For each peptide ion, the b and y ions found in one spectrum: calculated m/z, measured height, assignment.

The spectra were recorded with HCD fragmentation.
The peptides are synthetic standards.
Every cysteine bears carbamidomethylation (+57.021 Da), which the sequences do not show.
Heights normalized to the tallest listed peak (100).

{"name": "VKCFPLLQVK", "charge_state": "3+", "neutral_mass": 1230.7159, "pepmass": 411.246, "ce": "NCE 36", "masses": [147.113, 228.171, 244.166, 246.181, 316.665, 349.234, 374.240, 388.201, 487.324, 535.270, 600.408, 632.323, 697.461, 1004.560], "heights": [48, 25, 3, 81, 3, 4, 24, 26, 100, 31, 33, 3, 19, 2], "label": ["y1", "b2", "y4++", "y2", "b5++", "y6++", "y3", "b3", "y4", "b4", "y5", "b5", "y6", "y8"]}

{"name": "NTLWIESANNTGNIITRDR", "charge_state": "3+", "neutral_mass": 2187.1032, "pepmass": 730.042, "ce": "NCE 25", "masses": [175.119, 216.098, 329.182, 515.261, 580.313, 628.345, 637.334, 672.853, 716.369, 780.890, 837.432, 915.457, 930.472, 987.014], "heights": [5, 15, 14, 6, 3, 2, 6, 4, 23, 49, 71, 2, 100, 33], "label": ["y1", "b2", "b3", "b4", "y10++", "b5", "y11++", "y12++", "y13++", "y14++", "y15++", "b8", "y16++", "y17++"]}

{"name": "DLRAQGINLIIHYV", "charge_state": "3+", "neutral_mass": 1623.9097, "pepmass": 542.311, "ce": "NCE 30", "masses": [118.086, 229.118, 281.150, 321.172, 322.692, 377.714, 385.219, 418.208, 434.735, 456.257, 491.277, 531.293, 584.315, 641.337, 644.377, 754.421, 754.423, 757.461, 868.464, 871.504, 981.548], "heights": [5, 4, 7, 6, 3, 5, 4, 46, 7, 3, 15, 47, 16, 100, 45, 50, 50, 15, 41, 29, 14], "label": ["y1", "b2", "y2", "b6++", "y5++", "b7++", "b3", "y3", "b8++", "b4", "b9++", "y4", "b5", "b6", "y5", "b7", "b13++", "y6", "b8", "y7", "b9"]}

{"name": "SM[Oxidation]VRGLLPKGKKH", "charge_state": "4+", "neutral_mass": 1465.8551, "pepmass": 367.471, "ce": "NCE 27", "masses": [156.077, 235.075, 347.722, 411.603, 412.267, 460.615, 469.288, 660.350, 694.436, 773.434], "heights": [44, 8, 30, 100, 14, 30, 19, 9, 7, 6], "label": ["y1", "b2", "y6++", "y11+++", "y3", "y12+++", "y4", "b6", "y6", "b7"]}

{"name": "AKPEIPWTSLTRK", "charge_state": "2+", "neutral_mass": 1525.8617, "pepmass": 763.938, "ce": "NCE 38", "masses": [147.113, 200.139, 303.214, 404.262, 494.782, 604.378, 705.425, 891.505, 988.557, 1010.531, 1101.641, 1230.684, 1327.737], "heights": [7, 5, 3, 3, 9, 5, 9, 6, 100, 14, 12, 3, 23], "label": ["y1", "b2", "y2", "y3", "y8++", "y5", "y6", "y7", "y8", "b9", "y9", "y10", "y11"]}

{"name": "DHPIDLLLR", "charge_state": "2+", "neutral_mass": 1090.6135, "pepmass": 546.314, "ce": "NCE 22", "masses": [175.119, 253.093, 350.146, 420.271, 463.230, 488.801, 514.371, 578.257, 629.398, 742.482, 804.425, 839.535, 917.509], "heights": [2, 100, 1, 11, 1, 13, 3, 2, 2, 3, 1, 100, 1], "label": ["y1", "b2", "b3", "y7++", "b4", "y8++", "y4", "b5", "y5", "y6", "b7", "y7", "b8"]}

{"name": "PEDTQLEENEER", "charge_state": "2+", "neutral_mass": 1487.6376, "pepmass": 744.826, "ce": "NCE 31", "masses": [175.119, 227.103, 304.162, 342.130, 433.204, 443.177, 547.247, 571.236, 574.265, 676.290, 684.320, 805.332, 813.362, 918.416, 942.405, 1046.475, 1147.523, 1185.491, 1262.550, 1391.592], "heights": [22, 69, 28, 82, 7, 25, 28, 35, 2, 49, 14, 94, 7, 100, 4, 43, 41, 2, 85, 38], "label": ["y1", "b2", "y2", "b3", "y3", "b4", "y4", "b5", "y9++", "y5", "b6", "y6", "b7", "y7", "b8", "y8", "y9", "b10", "y10", "y11"]}